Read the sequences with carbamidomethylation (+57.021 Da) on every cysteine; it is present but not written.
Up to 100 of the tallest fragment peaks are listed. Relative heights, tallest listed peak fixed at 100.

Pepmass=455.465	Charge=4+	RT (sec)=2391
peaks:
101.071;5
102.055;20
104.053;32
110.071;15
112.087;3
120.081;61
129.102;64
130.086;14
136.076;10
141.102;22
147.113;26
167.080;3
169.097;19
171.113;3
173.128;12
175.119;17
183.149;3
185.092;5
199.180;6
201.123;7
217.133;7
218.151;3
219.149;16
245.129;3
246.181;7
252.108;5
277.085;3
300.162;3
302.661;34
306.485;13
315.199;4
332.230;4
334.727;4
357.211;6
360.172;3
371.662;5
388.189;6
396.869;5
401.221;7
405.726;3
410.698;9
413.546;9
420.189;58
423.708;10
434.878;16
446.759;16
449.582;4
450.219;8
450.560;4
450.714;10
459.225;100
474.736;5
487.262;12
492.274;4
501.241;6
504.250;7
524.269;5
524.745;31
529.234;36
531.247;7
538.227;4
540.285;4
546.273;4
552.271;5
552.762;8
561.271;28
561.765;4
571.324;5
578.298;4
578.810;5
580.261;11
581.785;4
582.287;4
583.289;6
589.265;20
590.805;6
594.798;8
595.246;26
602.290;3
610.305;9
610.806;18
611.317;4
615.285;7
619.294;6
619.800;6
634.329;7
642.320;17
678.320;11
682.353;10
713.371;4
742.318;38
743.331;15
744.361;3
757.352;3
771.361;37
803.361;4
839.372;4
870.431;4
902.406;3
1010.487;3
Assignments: 175.119 is y1 | 302.661 is y5++ | 360.172 is y6++ | 410.698 is y7++ | 459.225 is y8++ | 306.485 is y8+++ | 524.745 is y9++ | 589.265 is y10++ | 529.234 is b4 | 642.320 is b5 | 771.361 is b6 | 902.406 is b7 | 803.361 is y7-NH3 | 450.219 is y8-H2O++ | 450.714 is y8-NH3++ | 580.261 is y10-H2O++ | 501.241 is a4 | 102.055 is imm(E) | 104.053 is imm(M) | 112.087 is imm(R-NH3)
Peptide call: NREEIEMPTDSRGER
Conf.: 99%
Mods: none
Backbone bonds with an ion: 8 of 14
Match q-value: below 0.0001
Observed mass: 1817.831 Da
Residues the ladder does not order: N1-E4, S11-E14

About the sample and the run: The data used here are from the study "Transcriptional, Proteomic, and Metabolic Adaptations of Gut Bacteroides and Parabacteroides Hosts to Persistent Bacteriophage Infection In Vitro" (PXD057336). Proteolytic enzyme: trypsin. Fragment spectra were generated by HCD and measured on Orbitrap Exploris 480.